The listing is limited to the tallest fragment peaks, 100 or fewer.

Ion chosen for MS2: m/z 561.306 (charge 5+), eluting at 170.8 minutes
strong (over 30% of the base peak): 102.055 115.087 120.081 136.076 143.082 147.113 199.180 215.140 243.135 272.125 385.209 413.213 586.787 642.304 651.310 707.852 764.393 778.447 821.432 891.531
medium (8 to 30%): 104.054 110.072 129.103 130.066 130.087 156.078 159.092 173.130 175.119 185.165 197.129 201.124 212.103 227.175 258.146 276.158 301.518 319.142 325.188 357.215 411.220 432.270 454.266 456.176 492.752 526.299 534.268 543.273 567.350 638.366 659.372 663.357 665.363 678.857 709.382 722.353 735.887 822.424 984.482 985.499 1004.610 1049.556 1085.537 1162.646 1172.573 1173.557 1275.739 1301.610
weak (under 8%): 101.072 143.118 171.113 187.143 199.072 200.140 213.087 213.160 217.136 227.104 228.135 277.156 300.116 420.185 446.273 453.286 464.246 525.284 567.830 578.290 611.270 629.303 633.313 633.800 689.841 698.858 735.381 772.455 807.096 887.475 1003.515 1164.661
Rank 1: AAEIPNIKPDILIIESTYGTHIHEK (99%)
Modifications: none
Molecular formula: C127H204N32O39
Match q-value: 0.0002
Measured neutral mass: 2801.494 Da
Peptide ends: one end was not made by the enzyme
Marked peaks: Imm-E = 102.055, Imm-H = 110.072, a2 = 115.087, y1-H2O = 129.103, y2-NH3++ = 130.066, y1-NH3 = 130.087, Imm-Y = 136.076, b2 = 143.082, y1 = 147.113, internal-IL-CO = 199.180, internal-NI-CO = 200.140, internal-PN = 212.103, internal-PD = 213.087, internal-EI-CO = 215.140, internal-IL = 227.175, internal-NI = 228.135, internal-EI = 243.135, y2-H2O = 258.146, b3 = 272.125, y2 = 276.158, internal-IPN = 325.188, a4 = 357.215, b4 = 385.209, y7++ = 411.220, y3 = 413.213, internal-IKPD = 454.266, b5-H2O = 464.246, y8++ = 492.752, b10++ = 525.284, y4 = 526.299, y9-H2O++ = 534.268, y9++ = 543.273, b6-H2O = 578.290, y10++ = 586.787, b12++ = 638.366, y11-H2O++ = 642.304, y11++ = 651.310, y5 = 663.357, internal-PNIKPD = 665.363, y12-H2O++ = 698.858, y12++ = 707.852, b7 = 709.382, y6 = 764.393, y7 = 821.432, y23+++ = 887.475, y8 = 984.482, b10 = 1049.556, y9 = 1085.537, b11 = 1162.646, y10 = 1172.573, b12 = 1275.739, y11 = 1301.610

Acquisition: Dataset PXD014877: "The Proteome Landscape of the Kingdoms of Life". The sample: organism: Gallus gallus; fraction: high-pH fraction 7. The protease used was trypsin. For these measurements the instrument was Q Exactive and fragmentation was done by HCD.